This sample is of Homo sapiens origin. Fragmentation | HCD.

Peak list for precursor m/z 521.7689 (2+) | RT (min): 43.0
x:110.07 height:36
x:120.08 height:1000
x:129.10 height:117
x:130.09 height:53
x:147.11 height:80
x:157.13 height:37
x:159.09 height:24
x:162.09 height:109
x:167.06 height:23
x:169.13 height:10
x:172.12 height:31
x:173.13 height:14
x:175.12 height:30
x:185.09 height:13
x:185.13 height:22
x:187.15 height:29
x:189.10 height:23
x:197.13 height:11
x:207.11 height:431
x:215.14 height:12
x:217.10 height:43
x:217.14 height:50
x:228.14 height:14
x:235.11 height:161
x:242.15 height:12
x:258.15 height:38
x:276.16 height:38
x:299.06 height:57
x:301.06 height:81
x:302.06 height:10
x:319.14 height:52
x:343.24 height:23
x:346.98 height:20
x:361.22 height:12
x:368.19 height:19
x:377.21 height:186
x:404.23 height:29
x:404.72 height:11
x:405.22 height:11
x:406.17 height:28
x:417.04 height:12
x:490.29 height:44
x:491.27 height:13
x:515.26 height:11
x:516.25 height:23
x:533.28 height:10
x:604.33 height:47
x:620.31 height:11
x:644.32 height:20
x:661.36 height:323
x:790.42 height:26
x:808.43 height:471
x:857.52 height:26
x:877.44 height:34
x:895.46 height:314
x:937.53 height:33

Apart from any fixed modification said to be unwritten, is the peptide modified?
None to report.

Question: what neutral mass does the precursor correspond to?
The neutral mass is 1041.523 Da, from (m/z − 1.00728) × 2.

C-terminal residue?
Lysine (K)

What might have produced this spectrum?
1. FSFGNITEK | 99%

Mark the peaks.
immonium F	120.08
y1-H2O	129.10
y1-NH3	130.09
y1	147.11
int(IT-CO)	187.15
int(IT-H2O)	197.13
a2	207.11
int(IT)	215.14
b2-H2O	217.10
int(NI)	228.14
b2	235.11
y2-H2O	258.15
y2	276.16
int(FGN)	319.14
y3	377.21
y7 2+	404.72
int(SFGN)	406.17
y4	490.29
y5	604.33
y6	661.36
y7-H2O	790.42
y7	808.43
y8-H2O	877.44
y8	895.46

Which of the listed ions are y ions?
y1, y2, y3, y4, y5, y6, y7 and y8.

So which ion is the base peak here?
mz=120.08; ion=immonium F; description=the immonium ion of phenylalanine